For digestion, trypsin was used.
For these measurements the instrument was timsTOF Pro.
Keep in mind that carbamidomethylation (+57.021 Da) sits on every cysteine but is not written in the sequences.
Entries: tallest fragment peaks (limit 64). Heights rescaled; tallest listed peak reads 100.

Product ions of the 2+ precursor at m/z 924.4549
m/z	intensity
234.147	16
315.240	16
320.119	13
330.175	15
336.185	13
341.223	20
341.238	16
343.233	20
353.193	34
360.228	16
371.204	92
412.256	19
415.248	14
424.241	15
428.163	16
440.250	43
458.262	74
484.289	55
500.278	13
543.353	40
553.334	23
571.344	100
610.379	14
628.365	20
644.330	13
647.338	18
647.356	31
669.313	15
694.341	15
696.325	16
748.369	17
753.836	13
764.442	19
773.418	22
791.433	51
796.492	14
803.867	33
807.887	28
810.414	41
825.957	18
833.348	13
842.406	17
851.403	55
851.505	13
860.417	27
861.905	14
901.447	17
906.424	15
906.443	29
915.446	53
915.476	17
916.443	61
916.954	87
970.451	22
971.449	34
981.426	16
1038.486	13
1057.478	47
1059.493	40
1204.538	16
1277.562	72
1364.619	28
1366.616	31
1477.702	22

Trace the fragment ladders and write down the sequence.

Precursor (2+) at m/z 924.4549: neutral mass 1846.895 Da.

For the y series, read from the C-terminus and start from water plus a proton (19.018):
y2 234.147: +215.129 = a gap, perhaps K + S
y3 371.204: +137.057 = H
y4 484.289: +113.085 = L/I
y5 647.356: +163.067 = Y
y6 810.414: +163.058 = Y
y7 970.451: +160.037 = C(+57.02)
y8 1057.478: +87.027 = S
y10 1277.562: +220.084 = a gap, perhaps G + Y
MH+ - last y ion: 570.34 = a gap that this step does not resolve

b series from the N-terminal end, starting value H+ (1.007):
b ion 343.233: +342.226 = a gap that this step does not resolve
b ion 458.262: +115.029 = D
b ion 571.344: +113.082 = L/I
b ion 628.365: +57.021 = G
b ion 791.433: +163.068 = Y
b ion 1038.486: +247.053 = a gap, perhaps C(+57.02) + S
b ion 1364.619: +326.133 = possibly Y + Y
b ion 1477.702: +113.083 = L/I
Delta (MH+ - H2O - last b): 352.19 = a gap that this step does not resolve

From these steps alone: [gap 342.226]DLGYSCYYLH[gap 215.129]. L = Leu or Ile.

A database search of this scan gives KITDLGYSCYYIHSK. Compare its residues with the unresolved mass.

342.226 Da is KIT, whose residues add up to 342.227.
215.129 Da is SK, whose residues add up to 215.127.
The peptide's calculated mass is 1846.892 Da.

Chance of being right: 0.99
Assigned peaks: 234.147 y2; 315.240 a3; 343.233 b3; 353.193 y3-H2O; 371.204 y3; 440.250 b4-H2O; 458.262 b4; 484.289 y4; 543.353 a5; 553.334 b5-H2O; 571.344 b5; 628.365 b6; 647.356 y5; 773.418 b7-H2O; 791.433 b7; 803.867 y13^2; 807.887 b13^2; 810.414 y6; 842.406 b14-H2O^2; 851.403 b14^2; 860.417 y14^2; 915.446 precursor-H2O^2; 970.451 y7; 1038.486 b9; 1057.478 y8; 1277.562 y10; 1364.619 b11; 1477.702 b12